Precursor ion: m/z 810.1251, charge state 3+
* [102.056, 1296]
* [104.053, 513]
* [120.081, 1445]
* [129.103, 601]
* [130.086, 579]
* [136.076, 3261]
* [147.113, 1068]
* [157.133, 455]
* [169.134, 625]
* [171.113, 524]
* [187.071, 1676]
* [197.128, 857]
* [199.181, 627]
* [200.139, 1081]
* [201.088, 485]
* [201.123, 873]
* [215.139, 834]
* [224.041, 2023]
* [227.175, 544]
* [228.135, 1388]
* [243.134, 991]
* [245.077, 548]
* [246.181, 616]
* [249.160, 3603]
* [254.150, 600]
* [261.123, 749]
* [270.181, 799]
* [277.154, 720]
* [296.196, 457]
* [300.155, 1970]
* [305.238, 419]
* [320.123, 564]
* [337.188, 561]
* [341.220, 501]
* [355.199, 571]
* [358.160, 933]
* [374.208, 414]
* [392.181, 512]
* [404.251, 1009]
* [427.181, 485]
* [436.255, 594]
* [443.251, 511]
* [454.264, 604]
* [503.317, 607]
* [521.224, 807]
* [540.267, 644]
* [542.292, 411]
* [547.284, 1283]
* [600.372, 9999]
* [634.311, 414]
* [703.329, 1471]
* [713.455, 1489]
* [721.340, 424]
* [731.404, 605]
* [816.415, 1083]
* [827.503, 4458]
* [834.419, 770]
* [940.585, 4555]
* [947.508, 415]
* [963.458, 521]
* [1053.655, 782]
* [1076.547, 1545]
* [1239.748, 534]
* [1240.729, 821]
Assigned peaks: 600.372 y6+, 940.585 y9+, 827.503 y8+, 249.160 a2+, 136.076 Imm-Y, 300.155 internal EIG, 187.071 internal GE, 1076.547 b9+, 713.455 y7+, 703.329 b6-H2O+, 228.135 internal LN, 102.056 Imm-E, 816.415 b7-H2O+, 200.139 internal LN-CO, 147.113 y1+, 404.251 y4+, 243.134 internal EL, 358.160 internal IDE, 201.123 internal LS, 197.128 internal PV, 215.139 internal EL-CO, 521.224 b4+, 1053.655 y10+, 834.419 b7+, 277.154 b2+, 199.181 internal LI-CO, 169.134 internal PV-CO, 246.181 y2+, 503.317 y5+, 454.264 internal PVGTV, 129.103 y1-H2O+, 254.150 internal PVG, 130.086 y1-NH3+, 355.199 internal PVGT, 245.077 internal DE, 227.175 internal LI, 1239.748 y12+, 171.113 internal IG, 392.181 b3+, 443.251 internal ELSL, 341.220 internal ILN, 721.340 b6+, 947.508 b8+, 634.311 b5+
What it could be: {"YIDELSLIEIGEILNIPVGTVK": "confident, 99%"}
Mods: none | Calculated monoisotopic mass: 2427.3512 Da | Bond coverage: 18 of 21 | Neutral mass: 2427.353 Da

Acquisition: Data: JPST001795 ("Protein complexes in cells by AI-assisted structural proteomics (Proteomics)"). The specimen is from Bacillus subtilis subsp. subtilis str. 168. Sample conditions: strain: 168. Proteins were digested with trypsin. The instrument in this experiment was Q Exactive.